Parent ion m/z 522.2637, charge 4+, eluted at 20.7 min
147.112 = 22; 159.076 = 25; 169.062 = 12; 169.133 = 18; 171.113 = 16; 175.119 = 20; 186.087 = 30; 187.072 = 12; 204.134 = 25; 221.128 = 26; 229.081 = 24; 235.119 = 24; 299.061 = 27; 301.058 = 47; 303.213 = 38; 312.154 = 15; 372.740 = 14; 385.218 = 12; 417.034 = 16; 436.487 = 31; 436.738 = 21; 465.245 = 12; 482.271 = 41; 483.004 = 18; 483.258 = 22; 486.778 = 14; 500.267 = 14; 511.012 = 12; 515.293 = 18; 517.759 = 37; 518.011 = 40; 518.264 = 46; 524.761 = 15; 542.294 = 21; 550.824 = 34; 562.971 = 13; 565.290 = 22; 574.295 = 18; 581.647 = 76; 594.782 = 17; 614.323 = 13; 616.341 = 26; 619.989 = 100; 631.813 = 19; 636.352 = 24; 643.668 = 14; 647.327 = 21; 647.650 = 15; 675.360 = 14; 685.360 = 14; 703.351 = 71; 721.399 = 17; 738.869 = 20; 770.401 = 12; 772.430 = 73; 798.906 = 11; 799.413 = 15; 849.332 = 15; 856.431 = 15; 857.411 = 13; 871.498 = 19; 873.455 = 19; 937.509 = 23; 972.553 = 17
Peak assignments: 147.112 y(1) +K; 204.134 y(2) +G; 372.740 y(7)++; 550.824 y(11)++; 581.647 y(16)+++; 436.487 y(16)++++; 619.989 y(17)+++ +D; 465.245 y(17)++++; 643.668 y(18)+++ +A; 483.004 y(18)++++; 229.081 b(2) +[Formyl]-EA; 849.332 b(7); 675.360 y(13)-NH3++; 517.759 precursor-H2O++++; 385.218 int LDR; 436.738 y(16)++++ isotope; 483.258 y(18)++++ isotope; 518.011 precursor-H2O++++ isotope; 518.264 precursor-H2O++++ 2nd isotope
Peptide: [Formyl]-EADGYREHGALDRLSLAGK [35%]
Measured neutral mass: 2085.026 Da

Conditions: The sample analysed here came from Caulobacter vibrioides NA1000. The study examines three hipBA toxin-antitoxin modules in Caulobacter crescentus and their role in antibiotic persistence and phosphorylation of aminoacyl-tRNA synthetases. These runs are an initial phosphoproteome of unstressed wild-type NA1000 in exponential growth, analysed as strong cation exchange fractions enriched for phosphopeptides. Proteolysis: trypsin. How were the spectra acquired? On Q Exactive, using HCD.